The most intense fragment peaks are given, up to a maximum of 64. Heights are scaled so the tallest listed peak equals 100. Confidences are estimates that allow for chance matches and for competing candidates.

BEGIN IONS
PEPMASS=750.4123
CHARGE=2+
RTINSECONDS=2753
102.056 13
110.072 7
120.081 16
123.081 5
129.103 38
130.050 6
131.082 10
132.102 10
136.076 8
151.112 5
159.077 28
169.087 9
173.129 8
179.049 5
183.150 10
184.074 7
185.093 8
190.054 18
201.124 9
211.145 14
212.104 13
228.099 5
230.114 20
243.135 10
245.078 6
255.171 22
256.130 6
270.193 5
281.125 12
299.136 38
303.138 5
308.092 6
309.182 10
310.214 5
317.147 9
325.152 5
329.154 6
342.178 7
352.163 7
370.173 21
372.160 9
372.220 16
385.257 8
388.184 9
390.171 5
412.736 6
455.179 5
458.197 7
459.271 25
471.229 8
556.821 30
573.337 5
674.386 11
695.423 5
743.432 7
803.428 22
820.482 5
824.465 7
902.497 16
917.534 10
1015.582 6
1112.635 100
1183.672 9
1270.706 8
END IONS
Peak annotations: y10 (1112.635), b4-H2O (299.136), y10 2+ (556.821), b2 (159.077), y7 (803.428), b5-H2O (370.173), b3 (230.114), y8 (902.497), PL internal (211.145), imm. E (102.056), b3-H2O (212.104), y6 (674.386), a2 (131.082), PL-CO internal (183.150), y11 (1183.672), b4 (317.147), b5 (388.184), y12 (1270.706), y3 (385.257), SAP internal (256.130), y9 (1015.582), PLV internal (310.214), y2-H2O (270.193), y5 (573.337)
ID: SAASAPLVETSTPLR
Estimated probability: 0.99
Molecular formula: C64H110N18O23 | Calculated mass: 1498.7991 Da | Precursor mass error: +7.3 ppm | Explained intensity: 53% | Protein match: ProSAAS (Pcsk1n, Q9QXV0) | Measured neutral mass: 1498.810 Da | Order not fixed by the main ion series: S1-A2, S11-T12, P13-R15

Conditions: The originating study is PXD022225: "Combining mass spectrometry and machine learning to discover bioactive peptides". The sample was taken from Mus musculus. Protease: none. Fragmentation type: HCD.